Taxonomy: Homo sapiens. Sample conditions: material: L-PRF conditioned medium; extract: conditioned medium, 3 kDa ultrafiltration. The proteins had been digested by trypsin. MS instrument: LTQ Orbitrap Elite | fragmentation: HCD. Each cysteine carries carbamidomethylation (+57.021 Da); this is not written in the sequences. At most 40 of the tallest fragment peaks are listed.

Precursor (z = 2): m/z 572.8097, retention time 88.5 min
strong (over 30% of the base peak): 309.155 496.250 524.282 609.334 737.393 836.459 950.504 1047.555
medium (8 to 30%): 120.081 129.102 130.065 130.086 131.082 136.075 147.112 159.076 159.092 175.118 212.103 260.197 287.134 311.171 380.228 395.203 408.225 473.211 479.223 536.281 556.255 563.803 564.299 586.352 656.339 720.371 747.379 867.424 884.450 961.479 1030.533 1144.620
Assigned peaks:
175.118: y1 +R
395.203: y3 +GY
496.250: y4 +T
609.334: y5 +L
737.393: y6 +Q
836.459: y7 +V
950.504: y8 +N
1047.555: y9 +P
524.282: y9²⁺
309.155: b3 +PPN
408.225: b4 +V
536.281: b5 +Q
479.223: y4-NH3
720.371: y6-NH3
1030.533: y9-NH3
380.228: a4
563.803: p-H2O²⁺
564.299: p-NH3²⁺
131.082: internal TG-CO
159.076: internal TG
212.103: internal PN
311.171: internal PNV
136.075: immonium Y
Interpretation: PPNVQLTGYR - very high
Modifications: none
Elemental formula: C51H81N15O15
Error: +1.0 ppm
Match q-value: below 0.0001
Taxon: Homo sapiens
Neutral mass: 1143.605 Da
Termini: one end was not made by the enzyme